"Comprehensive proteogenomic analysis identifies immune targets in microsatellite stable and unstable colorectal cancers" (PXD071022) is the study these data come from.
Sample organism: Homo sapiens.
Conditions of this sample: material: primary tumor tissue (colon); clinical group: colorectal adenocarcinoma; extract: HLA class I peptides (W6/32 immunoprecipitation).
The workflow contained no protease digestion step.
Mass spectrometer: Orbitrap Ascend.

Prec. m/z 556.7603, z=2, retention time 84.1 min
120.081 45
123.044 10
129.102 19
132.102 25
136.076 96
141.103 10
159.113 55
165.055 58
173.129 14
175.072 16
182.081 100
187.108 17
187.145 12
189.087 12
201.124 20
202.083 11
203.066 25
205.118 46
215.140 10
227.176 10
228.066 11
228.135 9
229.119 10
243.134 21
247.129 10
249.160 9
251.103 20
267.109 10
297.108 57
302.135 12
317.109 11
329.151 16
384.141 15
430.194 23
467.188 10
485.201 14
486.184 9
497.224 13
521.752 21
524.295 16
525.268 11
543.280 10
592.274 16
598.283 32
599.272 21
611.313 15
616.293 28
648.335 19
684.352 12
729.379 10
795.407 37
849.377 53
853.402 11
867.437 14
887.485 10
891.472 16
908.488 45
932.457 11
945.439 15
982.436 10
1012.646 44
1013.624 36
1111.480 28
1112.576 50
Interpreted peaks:
182.08	y1
297.11	y2
384.14	y3
497.22	y4
187.11	b2
302.14	b3
616.29	b6
729.38	b7
485.20	b5-H2O
486.18	b5-NH3
598.28	b6-H2O
599.27	b6-NH3
159.11	a2
317.11	int(DSN)
430.19	int(DSNL)
136.08	immonium Y
Sequences that fit:
1. SVDSNLLSDY (confident)
Formula: C47H73N11O20
Monoisotopic mass: 1111.5033 Da
Explained intensity: 35%
Protein: Oxidative stress-induced growth inhibitor 2 (OSGIN2, Q9Y236)
Taxon: Homo sapiens
Stretches of unproven order: S1-V2, S4-L6